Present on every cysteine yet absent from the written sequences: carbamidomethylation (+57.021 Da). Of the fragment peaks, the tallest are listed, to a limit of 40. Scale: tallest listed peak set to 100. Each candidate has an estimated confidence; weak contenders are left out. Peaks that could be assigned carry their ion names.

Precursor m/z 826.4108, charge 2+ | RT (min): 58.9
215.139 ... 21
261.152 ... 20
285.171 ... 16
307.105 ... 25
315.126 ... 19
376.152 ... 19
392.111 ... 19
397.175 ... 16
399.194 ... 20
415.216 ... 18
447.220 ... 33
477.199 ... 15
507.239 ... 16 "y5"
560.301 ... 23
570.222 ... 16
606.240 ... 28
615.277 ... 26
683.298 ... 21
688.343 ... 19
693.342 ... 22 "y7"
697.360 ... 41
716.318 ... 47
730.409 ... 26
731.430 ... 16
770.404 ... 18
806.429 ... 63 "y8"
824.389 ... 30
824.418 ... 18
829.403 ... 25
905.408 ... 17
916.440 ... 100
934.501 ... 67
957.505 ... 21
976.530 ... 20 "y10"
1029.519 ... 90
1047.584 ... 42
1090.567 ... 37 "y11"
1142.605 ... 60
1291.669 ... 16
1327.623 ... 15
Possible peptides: {"FDIDANGILSVSASDK": 0.90}
Chemical formula: C71H114N18O27
Share of listed intensity explained: 13%
Cleavages seen: 5 of 15
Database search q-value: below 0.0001

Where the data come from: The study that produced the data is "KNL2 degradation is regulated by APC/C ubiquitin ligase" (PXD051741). The material is from Arabidopsis thaliana. Experimental condition: extract: IgG bead affinity purification, in-gel tryptic digest. Enzyme used for proteolysis: trypsin. MS used: maXis.